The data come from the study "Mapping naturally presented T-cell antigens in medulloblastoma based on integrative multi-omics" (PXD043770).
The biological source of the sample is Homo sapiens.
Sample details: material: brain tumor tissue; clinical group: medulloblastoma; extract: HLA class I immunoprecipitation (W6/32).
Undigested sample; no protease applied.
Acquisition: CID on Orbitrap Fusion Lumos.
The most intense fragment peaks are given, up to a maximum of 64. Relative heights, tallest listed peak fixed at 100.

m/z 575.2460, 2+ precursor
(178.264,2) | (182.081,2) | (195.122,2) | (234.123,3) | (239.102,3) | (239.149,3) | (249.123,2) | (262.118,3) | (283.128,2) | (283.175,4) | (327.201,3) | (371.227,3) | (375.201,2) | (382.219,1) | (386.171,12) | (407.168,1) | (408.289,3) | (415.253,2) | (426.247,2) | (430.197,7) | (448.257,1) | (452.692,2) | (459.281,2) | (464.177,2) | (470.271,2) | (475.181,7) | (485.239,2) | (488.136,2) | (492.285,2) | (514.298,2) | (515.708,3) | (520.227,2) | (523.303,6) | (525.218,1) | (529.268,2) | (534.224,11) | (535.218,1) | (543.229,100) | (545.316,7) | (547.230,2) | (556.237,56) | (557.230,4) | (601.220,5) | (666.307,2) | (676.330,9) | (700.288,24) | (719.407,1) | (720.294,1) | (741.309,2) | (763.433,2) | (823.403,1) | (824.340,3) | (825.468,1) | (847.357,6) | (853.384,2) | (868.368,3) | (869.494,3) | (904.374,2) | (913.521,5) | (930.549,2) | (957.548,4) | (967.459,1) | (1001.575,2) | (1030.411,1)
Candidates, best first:
- NFFPEAFDY (probable, 90%)
Modifications: none; Monoisotopic mass: 1148.4815 Da; Explained intensity: 3%; Backbone bonds with an ion: 4 of 8; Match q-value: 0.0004; Protein match: Smoothelin (SMTN, P53814); Protein positions: 840-848; Order not fixed by the main ion series: N1-F2, P4-F7
Fragment ions: [(182.081, "y1"), (234.123, "a2"), (262.118, "b2"), (741.309, "y6"), (853.384, "b7")]